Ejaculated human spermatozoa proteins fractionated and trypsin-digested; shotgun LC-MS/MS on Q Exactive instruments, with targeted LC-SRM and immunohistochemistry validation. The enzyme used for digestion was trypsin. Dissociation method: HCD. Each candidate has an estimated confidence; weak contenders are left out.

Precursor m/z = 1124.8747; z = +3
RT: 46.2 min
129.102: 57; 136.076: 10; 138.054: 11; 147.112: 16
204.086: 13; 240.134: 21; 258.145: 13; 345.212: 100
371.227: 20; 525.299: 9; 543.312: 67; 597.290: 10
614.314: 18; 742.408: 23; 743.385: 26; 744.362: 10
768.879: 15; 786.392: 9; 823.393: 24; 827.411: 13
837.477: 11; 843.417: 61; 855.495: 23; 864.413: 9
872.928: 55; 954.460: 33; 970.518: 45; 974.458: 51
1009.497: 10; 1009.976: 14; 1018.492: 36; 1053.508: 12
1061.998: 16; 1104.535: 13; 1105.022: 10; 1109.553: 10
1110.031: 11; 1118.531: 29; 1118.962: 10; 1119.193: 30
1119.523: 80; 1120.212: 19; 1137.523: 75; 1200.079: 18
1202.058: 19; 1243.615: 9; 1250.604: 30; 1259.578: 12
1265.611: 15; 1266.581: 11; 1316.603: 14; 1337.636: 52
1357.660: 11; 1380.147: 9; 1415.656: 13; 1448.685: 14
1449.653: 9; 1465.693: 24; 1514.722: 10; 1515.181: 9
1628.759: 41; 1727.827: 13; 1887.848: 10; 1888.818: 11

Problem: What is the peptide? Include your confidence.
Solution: KEINEKIDGSENKC(+57.02)VYQSLYMGNEPTPTK
How sure: very high

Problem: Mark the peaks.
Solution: 129.102: y1-H2O; 136.076: imm Y; 147.112: y1; 240.134: b2-H2O; 258.145: b2; 345.212: y3; 371.227: b3; 525.299: y5-H2O; 543.312: y5; 597.290: b5-NH3; 614.314: b5; 742.408: b6; 743.385: b13++; 786.392: y7; 823.393: b14++; 837.477: b7-H2O; 843.417: y8; 855.495: b7; 864.413: y15++; 872.928: b15++; 954.460: b16++; 970.518: b8; 974.458: y9; 1009.976: b17-NH3++; 1018.492: b17++; 1061.998: b18++; 1109.553: b19-H2O++; 1110.031: b19-NH3++; 1119.193: precursor-NH3+++; 1119.523: y10-H2O; 1137.523: y10; 1200.079: b20++; 1202.058: y21++; 1243.615: b11; 1250.604: y11; 1265.611: b21++; 1337.636: y12; 1357.660: b12; 1380.147: y24++; 1415.656: b24++; 1448.685: y13-NH3; 1465.693: y13; 1628.759: y14; 1727.827: y15; 1887.848: y16